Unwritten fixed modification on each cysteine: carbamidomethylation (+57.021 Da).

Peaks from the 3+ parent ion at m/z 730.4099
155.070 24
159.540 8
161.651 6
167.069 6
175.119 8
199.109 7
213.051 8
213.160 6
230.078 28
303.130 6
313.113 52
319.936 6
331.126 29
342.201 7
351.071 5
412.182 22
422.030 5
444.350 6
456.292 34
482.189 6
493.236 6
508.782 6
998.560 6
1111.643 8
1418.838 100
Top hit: DNTVLLDPPLIALDKDAPLR 0.90
Formula: C98H165N25O31
Theoretical neutral mass: 2188.2103 Da
Error: -1.1 ppm
Intensity explained: 78%
Bond coverage: 7 of 19
Protein's organism: Homo sapiens
Measured neutral mass: 2188.208 Da
Stretches of unproven order: D1-N2, V4-D7, P8-L10, A12-D16, A17-L19
Peak identities: 175.119 -> y1, 213.051 -> b2-NH3, 213.160 -> VL internal, 230.078 -> b2, 303.130 -> a3, 313.113 -> b3-H2O, 331.126 -> b3, 342.201 -> LLD internal, 412.182 -> b4-H2O, 456.292 -> y4, 998.560 -> y9, 1111.643 -> y10, 1418.838 -> y13

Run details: The sample was sourced from Homo sapiens. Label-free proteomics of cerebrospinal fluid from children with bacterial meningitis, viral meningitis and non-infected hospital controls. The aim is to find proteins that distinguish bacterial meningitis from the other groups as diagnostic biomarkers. Experimental condition: material: cerebrospinal fluid. The peptides come from proteins digested with trypsin. MS instrument: Q Exactive. These are deconvoluted peaks, so an ion of higher charge, the precursor included, can appear at its 1+ m/z.